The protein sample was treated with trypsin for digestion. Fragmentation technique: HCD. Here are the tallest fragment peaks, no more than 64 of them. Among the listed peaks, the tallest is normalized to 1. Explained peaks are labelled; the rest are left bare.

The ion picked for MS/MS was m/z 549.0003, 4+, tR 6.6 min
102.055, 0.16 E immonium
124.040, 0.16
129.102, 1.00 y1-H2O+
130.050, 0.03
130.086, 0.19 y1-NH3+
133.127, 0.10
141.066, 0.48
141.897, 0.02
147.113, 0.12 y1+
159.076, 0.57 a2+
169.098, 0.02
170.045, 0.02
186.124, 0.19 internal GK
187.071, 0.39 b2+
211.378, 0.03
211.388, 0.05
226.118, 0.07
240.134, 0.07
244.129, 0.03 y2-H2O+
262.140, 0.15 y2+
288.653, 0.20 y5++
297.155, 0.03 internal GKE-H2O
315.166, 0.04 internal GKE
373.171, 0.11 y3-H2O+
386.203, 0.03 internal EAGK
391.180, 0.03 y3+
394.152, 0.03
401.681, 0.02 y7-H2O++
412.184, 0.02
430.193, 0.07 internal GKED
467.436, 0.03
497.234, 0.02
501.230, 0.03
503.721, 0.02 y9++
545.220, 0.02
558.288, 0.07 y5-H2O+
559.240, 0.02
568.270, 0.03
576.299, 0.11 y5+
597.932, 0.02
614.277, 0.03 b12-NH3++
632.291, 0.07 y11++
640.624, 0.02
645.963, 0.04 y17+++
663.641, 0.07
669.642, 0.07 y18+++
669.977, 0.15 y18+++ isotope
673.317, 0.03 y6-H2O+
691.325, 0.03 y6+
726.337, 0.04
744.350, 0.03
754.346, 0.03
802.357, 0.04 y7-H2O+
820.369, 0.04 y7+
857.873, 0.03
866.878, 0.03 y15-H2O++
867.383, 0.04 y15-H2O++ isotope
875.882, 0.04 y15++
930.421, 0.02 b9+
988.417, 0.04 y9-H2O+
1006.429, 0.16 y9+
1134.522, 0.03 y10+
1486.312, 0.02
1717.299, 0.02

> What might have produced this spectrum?
GEAGKEDKDEKGEEDGKEDK, probability 99%

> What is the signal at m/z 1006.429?
m/z 1006.429 = y9+; the last 9 residues (GEEDGKEDK), charge 1+.